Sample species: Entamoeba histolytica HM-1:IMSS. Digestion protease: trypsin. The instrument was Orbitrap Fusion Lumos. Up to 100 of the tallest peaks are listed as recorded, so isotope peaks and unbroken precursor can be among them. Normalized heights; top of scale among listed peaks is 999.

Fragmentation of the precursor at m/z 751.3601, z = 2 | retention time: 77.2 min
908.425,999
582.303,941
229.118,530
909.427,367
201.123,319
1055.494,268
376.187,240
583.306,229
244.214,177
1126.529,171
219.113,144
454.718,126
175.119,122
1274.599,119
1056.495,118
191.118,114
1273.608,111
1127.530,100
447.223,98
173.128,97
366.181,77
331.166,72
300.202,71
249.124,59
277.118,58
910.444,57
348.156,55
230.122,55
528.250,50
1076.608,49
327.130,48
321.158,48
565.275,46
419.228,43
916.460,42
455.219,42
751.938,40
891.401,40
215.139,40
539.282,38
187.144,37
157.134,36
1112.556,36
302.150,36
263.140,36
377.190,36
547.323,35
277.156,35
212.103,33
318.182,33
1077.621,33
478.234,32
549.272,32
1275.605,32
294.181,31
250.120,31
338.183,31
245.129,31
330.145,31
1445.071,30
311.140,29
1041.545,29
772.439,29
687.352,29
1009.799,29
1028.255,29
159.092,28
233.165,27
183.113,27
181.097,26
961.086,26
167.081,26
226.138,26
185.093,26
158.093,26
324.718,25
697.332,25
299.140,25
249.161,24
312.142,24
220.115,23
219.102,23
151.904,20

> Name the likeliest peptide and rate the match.
VEFAFPNDPFYR
Confidence in the match: 99%
Not ruled out: none

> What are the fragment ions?
  158.093 y1-NH3
  175.119 y1
  191.118 int(FA-CO)
  201.123 a2
  212.103 int(PN)
  219.113 int(FA)
  220.115 int(FA)+i
  229.118 b2
  230.122 b2+i
  245.129 int(FP)
  249.124 int(EF-CO)
  277.118 int(EF)
  311.140 int(FY)
  321.158 y2-NH3
  327.130 int(PND)
  330.145 int(EFA-H2O)
  338.183 y2
  348.156 int(EFA)
  366.181 int(FAF)
  376.187 b3
  377.190 b3+i
  419.228 a4
  447.223 b4
  454.718 y7^2
  455.219 y7^2+i
  528.250 y8^2
  565.275 y4-NH3
  582.303 y4
  583.306 y4+i
  697.332 y5
  891.401 y7-NH3
  908.425 y7
  909.427 y7+i
  1055.494 y8
  1056.495 y8+i
  1126.529 y9
  1127.530 y9+i
  1273.608 y10

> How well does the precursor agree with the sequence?
The m/z calculates to 751.3592, so the error is +1.3 ppm.

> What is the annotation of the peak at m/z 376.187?
The peak at m/z 376.187 is assigned to b3, which represents the first 3 residues (VEF), charge 1+.

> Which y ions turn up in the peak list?
y1, y2, y4, y5, y7, y8, y9 and y10.